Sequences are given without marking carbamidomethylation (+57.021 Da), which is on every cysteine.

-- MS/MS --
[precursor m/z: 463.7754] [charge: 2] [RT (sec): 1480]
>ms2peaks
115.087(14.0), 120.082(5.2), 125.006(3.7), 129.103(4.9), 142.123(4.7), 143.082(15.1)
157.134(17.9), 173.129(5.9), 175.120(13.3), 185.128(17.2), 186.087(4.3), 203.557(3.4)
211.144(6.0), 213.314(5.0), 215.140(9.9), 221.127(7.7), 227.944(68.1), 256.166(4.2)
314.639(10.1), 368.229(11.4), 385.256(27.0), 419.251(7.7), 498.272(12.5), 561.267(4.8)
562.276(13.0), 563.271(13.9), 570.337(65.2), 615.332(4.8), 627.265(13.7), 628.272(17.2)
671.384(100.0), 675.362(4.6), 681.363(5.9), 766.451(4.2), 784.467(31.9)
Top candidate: AALTGQPLR, probability 0.99
PTMs: none
Formula: C40H71N13O12
Calculated monoisotopic mass: 925.5345 Da
Precursor error: +1.9 ppm
Matched intensity: 63%
Backbone bonds with an ion: 5 of 8
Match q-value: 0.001
Protein's organism: Heterocephalus glaber
Measured neutral mass: 925.536 Da
Order taken from the database: G5-Q6, P7-L8
Labelled peaks: 115.087 -> a2; 143.082 -> b2; 157.134 -> int AL-CO; 175.120 -> y1; 185.128 -> int AL; 186.087 -> int GQ; 211.144 -> int PL; 215.140 -> int LT; 256.166 -> b3; 368.229 -> y3-NH3; 385.256 -> y3; 419.251 -> y8-H2O^2+; 570.337 -> y5; 671.384 -> y6; 766.451 -> y7-H2O; 784.467 -> y7

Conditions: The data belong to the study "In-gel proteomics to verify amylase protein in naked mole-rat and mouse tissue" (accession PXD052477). Species listed for the study: Mus musculus and Heterocephalus glaber. The study asks how naked mole-rat hearts handle glycogen under anoxia and whether amylase protein is present in naked mole-rat and mouse organs. Heart, liver and brain homogenates from both species were separated by SDS-PAGE, and bands in the expected amylase size ranges were excised and analysed by proteomics to verify amylase. Sample conditions: extract: in-gel tryptic digest. The protease used was trypsin. MS2 spectra: HCD, acquired on Orbitrap Exploris 480.